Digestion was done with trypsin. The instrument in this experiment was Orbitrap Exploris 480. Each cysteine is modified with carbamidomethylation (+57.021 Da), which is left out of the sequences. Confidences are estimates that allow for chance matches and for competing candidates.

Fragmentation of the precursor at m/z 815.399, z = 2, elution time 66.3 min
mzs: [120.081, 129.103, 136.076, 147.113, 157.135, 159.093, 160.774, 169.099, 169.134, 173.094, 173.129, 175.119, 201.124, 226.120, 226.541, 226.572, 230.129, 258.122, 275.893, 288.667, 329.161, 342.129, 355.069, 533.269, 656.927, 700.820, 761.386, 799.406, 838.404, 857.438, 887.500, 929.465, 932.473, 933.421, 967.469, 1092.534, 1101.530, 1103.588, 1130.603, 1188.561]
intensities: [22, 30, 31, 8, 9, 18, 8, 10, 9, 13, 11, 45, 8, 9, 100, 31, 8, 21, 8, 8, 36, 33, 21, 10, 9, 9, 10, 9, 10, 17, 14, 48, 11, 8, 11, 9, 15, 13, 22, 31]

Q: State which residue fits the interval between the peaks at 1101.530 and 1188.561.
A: For a gap of 87.031, the match is serine (S), with residue mass 87.032.

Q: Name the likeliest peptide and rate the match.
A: WAALSGDPADIAATDR
Confidence: 99%
Other possibilities: nothing close

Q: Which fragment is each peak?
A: [(159.093, "W immonium"), (175.119, "y1"), (230.129, "a2"), (258.122, "b2"), (329.161, "b3"), (533.269, "y5"), (761.386, "y7"), (929.465, "y9"), (1101.530, "y11"), (1188.561, "y12")]

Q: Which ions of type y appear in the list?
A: y1, y5, y7, y9, y11 and y12.

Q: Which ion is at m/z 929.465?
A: m/z 929.465 represents y9, namely the last 9 residues (PADIAATDR), charge 1+.

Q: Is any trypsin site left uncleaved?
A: No missed sites.

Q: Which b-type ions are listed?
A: b2 and b3.